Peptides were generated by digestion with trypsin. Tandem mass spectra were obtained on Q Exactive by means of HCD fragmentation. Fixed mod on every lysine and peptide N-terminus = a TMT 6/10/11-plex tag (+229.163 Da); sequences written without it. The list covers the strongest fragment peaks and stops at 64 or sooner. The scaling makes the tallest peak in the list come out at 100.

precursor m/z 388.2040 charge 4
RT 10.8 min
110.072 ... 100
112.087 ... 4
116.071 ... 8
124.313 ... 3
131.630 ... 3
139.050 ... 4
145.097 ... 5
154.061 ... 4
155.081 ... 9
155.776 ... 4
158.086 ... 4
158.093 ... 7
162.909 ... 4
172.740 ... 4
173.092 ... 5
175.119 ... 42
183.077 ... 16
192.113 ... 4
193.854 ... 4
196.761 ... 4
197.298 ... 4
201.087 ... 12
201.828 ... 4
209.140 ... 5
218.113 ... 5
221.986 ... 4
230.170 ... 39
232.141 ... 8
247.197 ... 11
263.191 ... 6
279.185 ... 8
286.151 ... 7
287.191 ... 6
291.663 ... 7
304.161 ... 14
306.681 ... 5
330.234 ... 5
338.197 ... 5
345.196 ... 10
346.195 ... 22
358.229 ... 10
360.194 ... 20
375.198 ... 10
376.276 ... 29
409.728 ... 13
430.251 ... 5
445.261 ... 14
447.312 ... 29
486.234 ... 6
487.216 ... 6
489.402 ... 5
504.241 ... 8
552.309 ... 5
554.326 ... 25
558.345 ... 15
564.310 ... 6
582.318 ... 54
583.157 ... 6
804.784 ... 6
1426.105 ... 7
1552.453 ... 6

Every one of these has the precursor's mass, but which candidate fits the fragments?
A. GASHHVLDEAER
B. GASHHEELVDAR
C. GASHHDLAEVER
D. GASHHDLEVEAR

It is A, GASHHVLDEAER.

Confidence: almost certain, 99%
Fragment annotation: 110.07 [imm(H)]; 112.09 [imm(R-NH3)]; 158.09 [y1-NH3+]; 173.09 [int. EA-CO]; 175.12 [y1+]; 183.08 [int. EA-H2O]; 201.09 [int. EA]; 230.17 [tag ion]; 286.15 [y2-H2O+]; 287.19 [b1+]; 291.66 [b4++]; 304.16 [y2+]; 330.23 [a2+]; 358.23 [b2+]; 360.19 [b5++]; 375.20 [y3+]; 409.73 [b6++]; 445.26 [b3+]; 486.23 [y4-H2O+]; 487.22 [y4-NH3+]; 504.24 [y4+]; 554.33 [a4+]; 564.31 [b4-H2O+]; 582.32 [b4+]